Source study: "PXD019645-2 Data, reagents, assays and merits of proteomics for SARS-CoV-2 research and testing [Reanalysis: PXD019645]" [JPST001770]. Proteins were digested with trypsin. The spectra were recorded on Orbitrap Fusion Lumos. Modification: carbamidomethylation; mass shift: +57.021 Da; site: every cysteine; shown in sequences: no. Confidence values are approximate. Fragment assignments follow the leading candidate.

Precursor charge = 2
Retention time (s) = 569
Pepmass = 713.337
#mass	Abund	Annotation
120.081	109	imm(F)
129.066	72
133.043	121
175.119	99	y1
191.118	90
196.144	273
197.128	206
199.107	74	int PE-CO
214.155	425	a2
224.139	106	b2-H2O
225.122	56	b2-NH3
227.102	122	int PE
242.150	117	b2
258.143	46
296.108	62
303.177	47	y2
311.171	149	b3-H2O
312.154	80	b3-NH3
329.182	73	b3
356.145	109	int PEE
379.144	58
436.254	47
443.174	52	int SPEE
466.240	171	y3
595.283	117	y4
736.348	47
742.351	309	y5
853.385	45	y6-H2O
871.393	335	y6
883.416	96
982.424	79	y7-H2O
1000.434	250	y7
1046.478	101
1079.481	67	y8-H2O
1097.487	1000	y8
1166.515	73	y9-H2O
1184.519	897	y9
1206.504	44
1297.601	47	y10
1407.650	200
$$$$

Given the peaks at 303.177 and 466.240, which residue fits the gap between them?
That is a gap of 163.063, so it matches tyrosine (Y) (residue mass 163.063).

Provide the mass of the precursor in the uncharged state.
1424.659 Da [(m/z − 1.00728) × 2].

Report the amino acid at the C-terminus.
Arginine, i.e. R.

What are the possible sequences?
* QISPEEFEYQR: very strong, 99%

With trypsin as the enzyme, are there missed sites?
None present.

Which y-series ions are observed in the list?
y1, y2, y3, y4, y5, y6, y7, y8, y9 and y10.